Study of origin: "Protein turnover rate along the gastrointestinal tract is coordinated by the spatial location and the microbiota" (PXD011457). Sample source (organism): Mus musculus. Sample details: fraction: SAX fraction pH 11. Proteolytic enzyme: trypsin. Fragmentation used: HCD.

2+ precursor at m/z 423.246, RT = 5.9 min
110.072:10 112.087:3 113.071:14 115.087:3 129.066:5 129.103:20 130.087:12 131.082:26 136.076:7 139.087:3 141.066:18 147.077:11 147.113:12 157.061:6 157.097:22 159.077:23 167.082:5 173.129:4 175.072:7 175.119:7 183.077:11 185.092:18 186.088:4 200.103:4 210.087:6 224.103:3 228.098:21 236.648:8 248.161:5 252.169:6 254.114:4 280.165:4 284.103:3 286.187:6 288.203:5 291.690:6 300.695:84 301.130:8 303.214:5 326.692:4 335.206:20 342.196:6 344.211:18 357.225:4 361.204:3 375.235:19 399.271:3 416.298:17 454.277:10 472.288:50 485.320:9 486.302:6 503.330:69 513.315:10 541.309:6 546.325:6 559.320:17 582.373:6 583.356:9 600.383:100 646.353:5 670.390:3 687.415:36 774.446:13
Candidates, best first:
1) ASSPSLRK (prob. 0.99)
Molecular formula: C35H64N12O12; Matched intensity: 72%; Bonds covered: 7 of 7; Source protein: LIM domain and actin-binding protein 1 (Lima1, Q9ERG0); Residues: 605-612; Order not fixed by the main ion series: none
Labelled peaks: y5 at 600.383; y5 2+ at 300.695; y4 at 503.330; y6 at 687.415; a2 at 131.082; b2 at 159.077; int SP-CO at 157.097; b3-H2O at 228.098; y1-H2O at 129.103; y6-H2O 2+ at 335.206; y6 2+ at 344.211; b2-H2O at 141.066; int SP at 185.092; y3 at 416.298; y7 at 774.446; y1 at 147.113; y1-NH3 at 130.087; int SS-CO at 147.077; int PSLR at 454.277; y4-H2O at 485.320; y5-NH3 at 583.356; int SS at 175.072; int SS-H2O at 157.061; y5-H2O 2+ at 291.690; y4 2+ at 252.169; y5-H2O at 582.373; y2-NH3 at 286.187; y4-NH3 at 486.302; y2 at 303.214; int SP-H2O at 167.082; int SLR at 357.225; y3-NH3 at 399.271; y6-NH3 at 670.390; imm R-NH3 at 112.087